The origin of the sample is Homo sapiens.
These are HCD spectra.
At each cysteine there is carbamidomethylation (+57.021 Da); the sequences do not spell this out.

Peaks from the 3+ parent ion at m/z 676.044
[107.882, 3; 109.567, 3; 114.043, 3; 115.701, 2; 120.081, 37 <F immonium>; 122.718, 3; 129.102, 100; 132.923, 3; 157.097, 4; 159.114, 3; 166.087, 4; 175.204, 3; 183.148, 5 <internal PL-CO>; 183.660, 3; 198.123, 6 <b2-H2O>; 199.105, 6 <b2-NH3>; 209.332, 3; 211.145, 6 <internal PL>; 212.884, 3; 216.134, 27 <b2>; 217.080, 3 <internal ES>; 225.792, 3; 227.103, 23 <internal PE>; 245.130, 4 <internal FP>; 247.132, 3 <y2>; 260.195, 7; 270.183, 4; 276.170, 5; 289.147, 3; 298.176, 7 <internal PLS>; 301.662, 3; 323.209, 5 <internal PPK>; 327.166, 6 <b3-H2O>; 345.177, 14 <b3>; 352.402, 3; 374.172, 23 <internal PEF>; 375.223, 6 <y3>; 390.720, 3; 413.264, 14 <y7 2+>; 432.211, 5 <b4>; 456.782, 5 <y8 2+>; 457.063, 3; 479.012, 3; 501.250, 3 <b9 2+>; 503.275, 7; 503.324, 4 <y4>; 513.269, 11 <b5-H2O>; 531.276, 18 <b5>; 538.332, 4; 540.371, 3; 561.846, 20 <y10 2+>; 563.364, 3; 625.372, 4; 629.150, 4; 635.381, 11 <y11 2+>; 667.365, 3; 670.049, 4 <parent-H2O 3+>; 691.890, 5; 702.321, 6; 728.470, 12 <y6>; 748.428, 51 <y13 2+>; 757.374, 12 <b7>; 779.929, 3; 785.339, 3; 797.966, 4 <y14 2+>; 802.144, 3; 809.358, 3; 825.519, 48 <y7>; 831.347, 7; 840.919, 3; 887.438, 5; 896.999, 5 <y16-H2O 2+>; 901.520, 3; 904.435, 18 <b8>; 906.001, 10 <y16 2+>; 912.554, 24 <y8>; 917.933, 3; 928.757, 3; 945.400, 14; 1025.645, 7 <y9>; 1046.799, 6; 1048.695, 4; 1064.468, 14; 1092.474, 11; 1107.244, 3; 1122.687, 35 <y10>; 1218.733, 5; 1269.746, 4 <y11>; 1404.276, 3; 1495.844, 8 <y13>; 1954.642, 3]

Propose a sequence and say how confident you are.
SKESVPEFPLSPPKKKDL (99%)

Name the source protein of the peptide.
Stathmin (STMN1, P16949), residues 28 to 45.

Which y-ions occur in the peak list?
y2, y3, y4, y6, y7, y8, y9, y10, y11, y13, y14 and y16.

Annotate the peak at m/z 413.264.
The ion y7 2+ accounts for m/z 413.264: the last 7 residues (PPKKKDL), charge 2+.